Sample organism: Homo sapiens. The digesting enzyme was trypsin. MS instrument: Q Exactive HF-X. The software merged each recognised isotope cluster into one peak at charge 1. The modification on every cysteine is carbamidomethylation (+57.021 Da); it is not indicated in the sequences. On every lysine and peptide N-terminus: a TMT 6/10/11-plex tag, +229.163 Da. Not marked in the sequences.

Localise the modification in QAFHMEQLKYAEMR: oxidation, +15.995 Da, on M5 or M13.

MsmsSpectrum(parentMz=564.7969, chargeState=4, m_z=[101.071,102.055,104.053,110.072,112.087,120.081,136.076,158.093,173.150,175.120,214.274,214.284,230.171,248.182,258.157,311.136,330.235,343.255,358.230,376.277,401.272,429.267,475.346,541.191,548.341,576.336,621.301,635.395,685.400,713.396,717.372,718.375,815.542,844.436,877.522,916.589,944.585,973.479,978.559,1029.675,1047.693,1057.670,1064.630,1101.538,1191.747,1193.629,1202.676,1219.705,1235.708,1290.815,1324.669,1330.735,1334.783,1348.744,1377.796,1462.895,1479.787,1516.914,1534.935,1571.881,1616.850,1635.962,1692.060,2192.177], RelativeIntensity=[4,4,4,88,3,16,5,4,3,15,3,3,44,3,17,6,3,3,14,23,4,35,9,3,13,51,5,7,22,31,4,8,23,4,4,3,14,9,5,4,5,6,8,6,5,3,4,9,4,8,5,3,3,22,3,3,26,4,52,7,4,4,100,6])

The peptide is QAFHMEQLKYAEM[Oxidation]R; the site is M13. b6 at 973.479, b7 at 1101.538 and b9 at 1571.881 can be explained by M13 but not by M5.

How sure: confident
Peak identities: 101.071 (immonium Q); 102.055 (immonium E); 104.053 (immonium M); 110.072 (immonium H); 112.087 (immonium R-17); 120.081 (immonium F); 136.076 (immonium Y); 158.093 (y1-17); 175.120 (y1); 230.171 (intact tag); 258.157 (y2-64); 330.235 (a1); 358.230 (b1); 401.272 (a2); 429.267 (b2); 548.341 (a3); 576.336 (b3); 621.301 (y5-64); 685.400 (a4); 713.396 (b4); 844.436 (b5); 973.479 (b6); 978.559 (y6-64); 1101.538 (b7); 1219.705 (y8-64); 1348.744 (y9-64); 1479.787 (y10-64); 1571.881 (b9); 1616.850 (y11-64)